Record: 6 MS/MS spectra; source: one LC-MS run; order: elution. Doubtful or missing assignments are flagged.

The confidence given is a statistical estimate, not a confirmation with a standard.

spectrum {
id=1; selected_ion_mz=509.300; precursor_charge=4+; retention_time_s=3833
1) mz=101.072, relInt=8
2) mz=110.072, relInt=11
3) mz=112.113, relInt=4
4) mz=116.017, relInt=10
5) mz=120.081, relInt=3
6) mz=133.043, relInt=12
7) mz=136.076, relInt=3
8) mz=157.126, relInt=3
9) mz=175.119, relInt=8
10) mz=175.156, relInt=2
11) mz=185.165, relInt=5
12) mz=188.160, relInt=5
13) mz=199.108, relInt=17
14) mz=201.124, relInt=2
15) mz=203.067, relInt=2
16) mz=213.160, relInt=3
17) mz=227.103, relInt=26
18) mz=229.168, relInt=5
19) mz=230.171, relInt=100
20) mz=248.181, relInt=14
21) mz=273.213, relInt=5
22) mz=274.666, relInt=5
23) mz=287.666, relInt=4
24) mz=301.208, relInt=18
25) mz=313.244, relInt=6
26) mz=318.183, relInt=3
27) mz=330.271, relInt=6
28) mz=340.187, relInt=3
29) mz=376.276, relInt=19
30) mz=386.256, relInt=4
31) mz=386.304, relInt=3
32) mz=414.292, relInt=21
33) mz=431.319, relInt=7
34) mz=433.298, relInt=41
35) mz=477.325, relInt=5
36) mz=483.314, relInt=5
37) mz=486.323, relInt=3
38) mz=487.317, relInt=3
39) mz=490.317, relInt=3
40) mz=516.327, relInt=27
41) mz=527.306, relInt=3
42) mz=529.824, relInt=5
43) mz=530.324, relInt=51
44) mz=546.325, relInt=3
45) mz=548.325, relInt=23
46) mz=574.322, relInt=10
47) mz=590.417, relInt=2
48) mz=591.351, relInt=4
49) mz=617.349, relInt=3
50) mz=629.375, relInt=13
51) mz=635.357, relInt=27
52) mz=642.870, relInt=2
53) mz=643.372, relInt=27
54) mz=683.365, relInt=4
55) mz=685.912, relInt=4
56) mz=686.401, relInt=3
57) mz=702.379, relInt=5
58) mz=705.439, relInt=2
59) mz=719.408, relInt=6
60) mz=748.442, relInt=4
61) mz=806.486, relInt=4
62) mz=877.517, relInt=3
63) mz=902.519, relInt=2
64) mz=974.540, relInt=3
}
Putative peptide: (+229.16)-ALC(+57.02)QK(+229.16)PEISN(+0.98)GK(+229.16) as its M+1 isotope (probable)
Matched peaks:
imm(Q)	101.072
imm(C(cam))	133.043
internal PE-CO	199.108
internal IS	201.124
internal SN(+0.98)	203.067
internal PE	227.103
whole tag	230.171
a1	273.213
y3++	274.666
b1	301.208
y4++	318.183
internal PEI	340.187
y1	376.276
b2	414.292
y2	433.298
internal QK(+229.16)	486.323
b5++	530.324
a3	546.325
y3	548.325
b3	574.322
y4-H2O	617.349
y4	635.357
b7++	643.372
b4	702.379
y5	748.442
y7	974.540

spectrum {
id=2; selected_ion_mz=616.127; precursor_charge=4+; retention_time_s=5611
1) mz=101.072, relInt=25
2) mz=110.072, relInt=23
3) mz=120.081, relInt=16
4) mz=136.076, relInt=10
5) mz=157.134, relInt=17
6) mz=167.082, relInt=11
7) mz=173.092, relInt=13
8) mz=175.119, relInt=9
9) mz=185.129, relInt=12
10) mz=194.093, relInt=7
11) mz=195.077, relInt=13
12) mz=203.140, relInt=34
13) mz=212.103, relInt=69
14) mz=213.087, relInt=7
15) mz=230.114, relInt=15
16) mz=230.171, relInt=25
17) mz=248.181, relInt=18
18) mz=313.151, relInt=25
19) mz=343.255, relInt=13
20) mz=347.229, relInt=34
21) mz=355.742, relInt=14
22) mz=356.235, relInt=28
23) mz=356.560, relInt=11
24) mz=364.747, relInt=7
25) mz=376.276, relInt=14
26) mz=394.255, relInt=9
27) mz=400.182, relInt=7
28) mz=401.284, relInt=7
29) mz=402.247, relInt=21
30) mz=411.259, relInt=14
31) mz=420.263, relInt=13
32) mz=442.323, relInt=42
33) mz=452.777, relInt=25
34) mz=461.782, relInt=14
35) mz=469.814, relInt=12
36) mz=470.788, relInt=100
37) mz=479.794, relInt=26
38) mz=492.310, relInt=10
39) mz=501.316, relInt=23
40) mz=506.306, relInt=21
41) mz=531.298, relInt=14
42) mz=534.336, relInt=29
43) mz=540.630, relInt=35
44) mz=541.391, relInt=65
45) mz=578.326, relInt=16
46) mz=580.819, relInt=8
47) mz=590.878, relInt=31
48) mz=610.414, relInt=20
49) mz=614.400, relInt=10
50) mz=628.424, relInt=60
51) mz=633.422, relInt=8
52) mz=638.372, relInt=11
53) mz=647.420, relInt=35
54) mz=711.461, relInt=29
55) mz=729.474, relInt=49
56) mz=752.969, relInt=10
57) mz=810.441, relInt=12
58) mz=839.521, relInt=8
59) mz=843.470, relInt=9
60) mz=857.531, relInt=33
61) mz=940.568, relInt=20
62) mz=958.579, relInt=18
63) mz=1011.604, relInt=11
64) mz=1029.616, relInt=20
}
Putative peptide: (+229.16)-TIK(+229.16)HELLPNLNDLVAVGR as its M+1 isotope (secure)
Matched peaks:
imm(H)	110.072
y1	175.119
whole tag	230.171
b5+++	356.560
b6+++	394.255
b3++	401.284
y4	402.247
b4++	469.814
y5	501.316
b5++	534.336
b6++	590.878
y6	614.400
b7++	647.420
b9++	752.969
y8	843.470
b11-H2O++	857.531

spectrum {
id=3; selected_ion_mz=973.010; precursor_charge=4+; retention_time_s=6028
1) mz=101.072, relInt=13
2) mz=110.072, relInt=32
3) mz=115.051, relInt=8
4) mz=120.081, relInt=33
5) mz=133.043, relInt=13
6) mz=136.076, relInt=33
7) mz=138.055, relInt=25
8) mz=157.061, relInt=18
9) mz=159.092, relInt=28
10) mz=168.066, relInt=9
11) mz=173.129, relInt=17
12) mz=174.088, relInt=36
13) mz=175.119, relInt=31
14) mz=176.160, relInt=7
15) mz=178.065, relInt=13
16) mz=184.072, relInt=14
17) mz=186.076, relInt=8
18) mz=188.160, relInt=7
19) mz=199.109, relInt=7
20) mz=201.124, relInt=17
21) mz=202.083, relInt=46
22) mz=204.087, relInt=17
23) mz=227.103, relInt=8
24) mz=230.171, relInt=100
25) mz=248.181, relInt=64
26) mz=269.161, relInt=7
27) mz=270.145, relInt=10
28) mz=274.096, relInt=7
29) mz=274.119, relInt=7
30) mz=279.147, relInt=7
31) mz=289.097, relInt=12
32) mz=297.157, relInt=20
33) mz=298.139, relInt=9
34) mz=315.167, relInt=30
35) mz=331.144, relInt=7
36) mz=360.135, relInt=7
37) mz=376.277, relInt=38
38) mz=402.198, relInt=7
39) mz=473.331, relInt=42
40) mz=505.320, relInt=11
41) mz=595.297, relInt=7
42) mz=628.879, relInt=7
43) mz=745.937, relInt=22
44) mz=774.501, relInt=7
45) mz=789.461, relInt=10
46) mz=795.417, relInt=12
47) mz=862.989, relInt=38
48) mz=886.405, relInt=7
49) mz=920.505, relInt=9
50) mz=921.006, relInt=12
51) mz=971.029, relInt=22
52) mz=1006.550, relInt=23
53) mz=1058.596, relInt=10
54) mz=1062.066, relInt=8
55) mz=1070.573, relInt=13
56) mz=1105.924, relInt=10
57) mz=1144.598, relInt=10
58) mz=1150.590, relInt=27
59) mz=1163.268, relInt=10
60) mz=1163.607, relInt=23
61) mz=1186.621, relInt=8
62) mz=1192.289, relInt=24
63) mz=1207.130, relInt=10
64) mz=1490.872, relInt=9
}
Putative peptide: NSLSGDGNSK(+229.16)SSLIC(+57.02)QATDFSPK(+229.16)QISLSWFR (secure)
Matched peaks:
imm(Q)	101.072
imm(F)	120.081
imm(C(cam))	133.043
imm(W)	159.092
internal SL-CO	173.129
a2	174.088
y1	175.119
b2-H2O	184.072
internal SL	201.124
b2	202.083
whole tag	230.171
internal SW	274.119
internal C(+57.02)Q	289.097
b3-H2O	297.157
b3-NH3	298.139
b3	315.167
internal C(+57.02)QA	360.135
b4	402.198
y4	595.297
y10++	745.937
y11++	789.461
y6	795.417
y12++	862.989
y13++	920.505
y13++ isotope	921.006
y14++	971.029
y15++	1006.550
y16-NH3++	1062.066
y16++	1070.573
y25+++	1105.924
y17++	1150.590
y27+++	1163.268
y27+++ isotope	1163.607
y28+++	1192.289
y18++	1207.130
y10	1490.872

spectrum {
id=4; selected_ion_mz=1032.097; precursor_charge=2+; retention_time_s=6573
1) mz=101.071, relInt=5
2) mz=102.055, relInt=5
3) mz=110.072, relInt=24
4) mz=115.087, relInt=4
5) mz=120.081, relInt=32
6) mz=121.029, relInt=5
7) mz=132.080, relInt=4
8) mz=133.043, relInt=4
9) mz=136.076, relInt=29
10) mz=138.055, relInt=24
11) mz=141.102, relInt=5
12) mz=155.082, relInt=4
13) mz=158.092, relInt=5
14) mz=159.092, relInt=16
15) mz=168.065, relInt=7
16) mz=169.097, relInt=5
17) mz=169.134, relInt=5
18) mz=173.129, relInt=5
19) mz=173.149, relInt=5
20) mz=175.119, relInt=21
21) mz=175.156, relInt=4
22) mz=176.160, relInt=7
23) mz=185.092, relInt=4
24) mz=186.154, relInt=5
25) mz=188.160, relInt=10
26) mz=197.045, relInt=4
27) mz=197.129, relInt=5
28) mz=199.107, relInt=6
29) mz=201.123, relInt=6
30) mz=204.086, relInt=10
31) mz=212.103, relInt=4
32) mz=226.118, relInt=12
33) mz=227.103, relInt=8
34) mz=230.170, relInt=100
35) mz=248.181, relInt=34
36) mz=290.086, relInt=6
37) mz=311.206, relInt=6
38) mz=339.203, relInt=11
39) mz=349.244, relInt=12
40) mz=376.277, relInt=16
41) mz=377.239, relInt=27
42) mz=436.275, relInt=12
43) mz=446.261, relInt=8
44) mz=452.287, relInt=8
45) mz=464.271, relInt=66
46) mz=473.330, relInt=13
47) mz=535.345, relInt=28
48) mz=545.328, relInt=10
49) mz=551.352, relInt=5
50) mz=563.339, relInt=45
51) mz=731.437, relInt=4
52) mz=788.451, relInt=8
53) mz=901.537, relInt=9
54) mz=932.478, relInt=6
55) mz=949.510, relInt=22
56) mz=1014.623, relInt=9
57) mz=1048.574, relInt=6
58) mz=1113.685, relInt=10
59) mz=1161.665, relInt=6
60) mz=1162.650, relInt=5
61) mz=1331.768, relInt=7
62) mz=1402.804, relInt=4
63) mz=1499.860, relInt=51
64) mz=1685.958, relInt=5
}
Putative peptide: (+229.16)-FSVPAGILVPSFGTLTAR as its M+1 isotope (secure)
Matched peaks:
imm(F)	120.081
internal PA-CO	141.102
y1-NH3	158.092
internal PA	169.097
internal VP-CO	169.134
y1	175.119
internal PS	185.092
internal VP	197.129
internal PAG	226.118
whole tag	230.170
internal PAGI	339.203
a1	349.244
b1	377.239
a2	436.275
b2-H2O	446.261
internal PAGIL	452.287
b2	464.271
a3	535.345
b3-H2O	545.328
internal PAGILV	551.352
b3	563.339
b6	788.451
b7	901.537
y9-NH3	932.478
y9	949.510
b8	1014.623
y10	1048.574
b9	1113.685
y11	1161.665
y13	1331.768
y14	1402.804
y15	1499.860
y17	1685.958

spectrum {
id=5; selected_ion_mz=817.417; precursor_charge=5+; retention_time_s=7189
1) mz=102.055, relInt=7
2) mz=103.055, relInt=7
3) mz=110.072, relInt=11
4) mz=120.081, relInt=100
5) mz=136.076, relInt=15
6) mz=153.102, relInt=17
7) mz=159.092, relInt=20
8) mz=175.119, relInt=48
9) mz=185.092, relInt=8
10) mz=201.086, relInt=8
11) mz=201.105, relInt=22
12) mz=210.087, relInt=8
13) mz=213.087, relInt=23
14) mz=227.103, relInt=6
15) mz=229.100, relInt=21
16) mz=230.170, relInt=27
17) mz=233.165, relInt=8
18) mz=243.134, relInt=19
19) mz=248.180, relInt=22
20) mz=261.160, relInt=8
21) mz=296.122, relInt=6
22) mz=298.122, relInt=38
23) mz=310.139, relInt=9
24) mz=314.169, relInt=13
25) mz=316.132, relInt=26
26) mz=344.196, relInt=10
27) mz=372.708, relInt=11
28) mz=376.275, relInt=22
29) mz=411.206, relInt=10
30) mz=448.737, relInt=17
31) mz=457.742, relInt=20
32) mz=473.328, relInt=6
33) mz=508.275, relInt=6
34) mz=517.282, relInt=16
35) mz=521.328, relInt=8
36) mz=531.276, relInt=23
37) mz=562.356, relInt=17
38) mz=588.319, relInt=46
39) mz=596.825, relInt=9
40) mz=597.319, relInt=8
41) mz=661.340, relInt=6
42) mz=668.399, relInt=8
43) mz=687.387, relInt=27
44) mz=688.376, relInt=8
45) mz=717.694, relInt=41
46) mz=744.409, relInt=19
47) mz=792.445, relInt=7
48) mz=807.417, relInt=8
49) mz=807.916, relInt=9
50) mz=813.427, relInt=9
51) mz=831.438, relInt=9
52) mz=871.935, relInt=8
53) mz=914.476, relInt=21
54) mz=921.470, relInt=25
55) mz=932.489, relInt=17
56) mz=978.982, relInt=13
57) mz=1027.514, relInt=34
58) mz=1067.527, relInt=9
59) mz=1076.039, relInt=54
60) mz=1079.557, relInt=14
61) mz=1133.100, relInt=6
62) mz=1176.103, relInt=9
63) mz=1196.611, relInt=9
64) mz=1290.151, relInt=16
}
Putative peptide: none found

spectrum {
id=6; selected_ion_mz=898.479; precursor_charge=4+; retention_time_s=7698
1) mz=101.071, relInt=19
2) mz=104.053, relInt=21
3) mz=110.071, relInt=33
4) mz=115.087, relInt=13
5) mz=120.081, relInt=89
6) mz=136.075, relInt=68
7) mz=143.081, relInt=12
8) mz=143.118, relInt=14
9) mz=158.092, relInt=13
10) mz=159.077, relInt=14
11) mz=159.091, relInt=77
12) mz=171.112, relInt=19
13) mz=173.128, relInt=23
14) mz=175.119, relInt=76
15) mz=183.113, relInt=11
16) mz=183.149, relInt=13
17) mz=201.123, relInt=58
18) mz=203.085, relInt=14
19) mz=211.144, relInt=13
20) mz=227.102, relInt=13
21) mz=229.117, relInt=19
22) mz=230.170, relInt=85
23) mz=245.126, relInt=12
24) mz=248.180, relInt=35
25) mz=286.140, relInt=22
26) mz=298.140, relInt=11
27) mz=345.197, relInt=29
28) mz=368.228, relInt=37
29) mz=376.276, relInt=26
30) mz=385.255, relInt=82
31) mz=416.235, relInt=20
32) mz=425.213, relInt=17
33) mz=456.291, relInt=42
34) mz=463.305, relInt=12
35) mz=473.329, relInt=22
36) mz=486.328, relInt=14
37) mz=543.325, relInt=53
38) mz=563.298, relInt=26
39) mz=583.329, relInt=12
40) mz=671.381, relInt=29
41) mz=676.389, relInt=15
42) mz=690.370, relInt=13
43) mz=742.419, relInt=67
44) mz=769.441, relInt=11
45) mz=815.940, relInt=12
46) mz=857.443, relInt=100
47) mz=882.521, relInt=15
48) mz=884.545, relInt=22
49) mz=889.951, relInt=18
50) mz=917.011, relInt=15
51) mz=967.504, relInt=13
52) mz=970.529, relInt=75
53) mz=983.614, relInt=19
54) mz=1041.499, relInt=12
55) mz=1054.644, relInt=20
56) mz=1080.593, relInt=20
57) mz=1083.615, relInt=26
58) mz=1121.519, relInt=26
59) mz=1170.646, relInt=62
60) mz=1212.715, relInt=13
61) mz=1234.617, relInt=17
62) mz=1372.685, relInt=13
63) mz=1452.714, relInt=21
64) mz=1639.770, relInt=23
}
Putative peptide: GLDIQK(+229.16)VAGTWYSLAMAASDISLLDAQSAPLR (secure)
Matched peaks:
imm(Q)	101.071
imm(M)	104.053
internal AA-CO	115.087
imm(Y)	136.075
internal AA	143.081
a2	143.118
y1-NH3	158.092
internal GT	159.077
imm(W)	159.091
b2	171.112
internal SL-CO	173.128
y1	175.119
internal SL-H2O	183.113
internal PL-CO	183.149
internal SL	201.123
internal AM	203.085
internal PL	211.144
internal LD	229.117
whole tag	230.170
b3	286.140
y3-NH3	368.228
y3	385.255
y4	456.291
y5	543.325
y6	671.381
y7	742.419
b13-H2O++	815.940
y8	857.443
b6	884.545
b15++	917.011
y9	970.529
b7	983.614
b8	1054.644
y10	1083.615
y11	1170.646
b10	1212.715

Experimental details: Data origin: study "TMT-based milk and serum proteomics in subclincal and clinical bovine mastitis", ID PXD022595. The sample originates from Bos taurus. Conditions of this sample: material: serum. Protein cleavage by trypsin. Acquisition instrument: Q Exactive.